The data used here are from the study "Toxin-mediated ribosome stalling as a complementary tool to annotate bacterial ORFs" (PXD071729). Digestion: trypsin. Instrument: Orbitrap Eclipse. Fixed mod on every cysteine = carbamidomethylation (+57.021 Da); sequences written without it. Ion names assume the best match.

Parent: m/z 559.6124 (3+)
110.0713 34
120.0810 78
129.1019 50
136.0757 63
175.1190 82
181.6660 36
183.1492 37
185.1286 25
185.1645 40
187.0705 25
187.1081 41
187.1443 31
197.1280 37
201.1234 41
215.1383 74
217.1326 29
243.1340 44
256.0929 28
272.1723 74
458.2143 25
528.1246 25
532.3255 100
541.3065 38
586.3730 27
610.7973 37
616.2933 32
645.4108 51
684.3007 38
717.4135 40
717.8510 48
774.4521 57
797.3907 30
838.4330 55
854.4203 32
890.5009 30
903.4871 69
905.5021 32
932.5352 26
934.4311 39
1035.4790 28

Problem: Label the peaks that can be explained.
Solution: 175.1190: y1 +R, 684.3007: y5, 797.3907: y6 +L, 934.4311: y7 +H, 1035.4790: y8 +T, 610.7973: y10^2 +NA, 717.8510: y12^2 +TL, 243.1340: b2 +LE, 215.1383: a2, 110.0713: imm H, 120.0810: imm F

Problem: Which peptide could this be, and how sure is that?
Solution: LETLNATHLFMACR
Estimated probability: 0.99

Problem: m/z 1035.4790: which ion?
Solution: The signal at m/z 1035.4790 is annotated y8: the last 8 residues (THLFMACR), charge 1+.

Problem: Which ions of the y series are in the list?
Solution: y1, y5, y6, y7, y8, y10 and y12.

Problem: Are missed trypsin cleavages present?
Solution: No, none.